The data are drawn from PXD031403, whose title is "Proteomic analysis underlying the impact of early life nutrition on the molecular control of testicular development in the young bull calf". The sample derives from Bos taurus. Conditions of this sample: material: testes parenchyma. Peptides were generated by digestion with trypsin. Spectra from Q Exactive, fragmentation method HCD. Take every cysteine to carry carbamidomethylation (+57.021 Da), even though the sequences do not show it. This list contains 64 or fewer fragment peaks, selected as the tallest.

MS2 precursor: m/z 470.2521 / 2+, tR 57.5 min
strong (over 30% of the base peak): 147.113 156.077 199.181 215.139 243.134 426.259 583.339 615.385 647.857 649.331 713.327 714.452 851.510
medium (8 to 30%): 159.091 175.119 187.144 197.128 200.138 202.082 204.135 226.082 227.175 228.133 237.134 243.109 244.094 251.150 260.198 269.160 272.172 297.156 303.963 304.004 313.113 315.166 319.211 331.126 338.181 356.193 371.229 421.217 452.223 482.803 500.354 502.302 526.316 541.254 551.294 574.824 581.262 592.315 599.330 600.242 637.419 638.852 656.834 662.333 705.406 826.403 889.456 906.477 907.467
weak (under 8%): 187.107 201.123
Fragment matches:
y1+	175.119
a2+	199.181
b2+	227.175
y2+	338.181
y3-CH4SO+	421.217
y4+	600.242
y5-CH4SO+	649.331
y5+	713.327
y6+	826.403
First choice: LLLDM[+15.9949]YR, 0.90
Monoisotopic mass: 938.4895 Da | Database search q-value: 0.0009 | Observed mass: 938.490 Da | Residues the ladder does not order: D4-M5